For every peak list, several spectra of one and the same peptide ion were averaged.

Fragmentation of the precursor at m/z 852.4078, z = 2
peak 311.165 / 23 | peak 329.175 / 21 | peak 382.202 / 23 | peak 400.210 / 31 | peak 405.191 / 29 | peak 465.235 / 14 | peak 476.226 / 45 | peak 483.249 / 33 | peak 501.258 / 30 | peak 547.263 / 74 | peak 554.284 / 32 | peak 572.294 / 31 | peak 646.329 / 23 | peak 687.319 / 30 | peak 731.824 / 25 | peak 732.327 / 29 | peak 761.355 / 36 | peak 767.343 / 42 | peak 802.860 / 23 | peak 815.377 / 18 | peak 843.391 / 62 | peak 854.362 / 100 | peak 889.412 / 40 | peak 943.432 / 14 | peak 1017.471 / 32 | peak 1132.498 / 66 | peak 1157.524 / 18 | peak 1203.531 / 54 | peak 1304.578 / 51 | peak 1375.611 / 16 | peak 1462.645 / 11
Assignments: y5 547.26; y10 1132.50; precursor-H2O++ 843.39; y11 1203.53; y12 1304.58; y4 476.23; y15++ 767.34; y8 889.41; y7 761.36; b6-H2O 483.25; y9 1017.47; b7-H2O 554.28; b7 572.29; b5 400.21; b8 687.32; b6 501.26; y14++ isotope 732.33; y3 405.19; y14++ 731.82; y16++ 802.86; y6 646.33; b4-H2O 311.17; b5-H2O 382.20; b4 329.18; b12 1157.52; b9 815.38; y13 1375.61; b10 943.43; y14 1462.65
First choice: VAASATADQQDVAAEEK
Est. probability: 99%
Other possibilities: -
Elemental formula: C69H114N20O30
Monoisotopic mass: 1702.8010 Da
Explained intensity: 89%
Bonds covered: 14 of 16

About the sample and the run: Sample from Zea mays. The data were collected using CID fragmentation.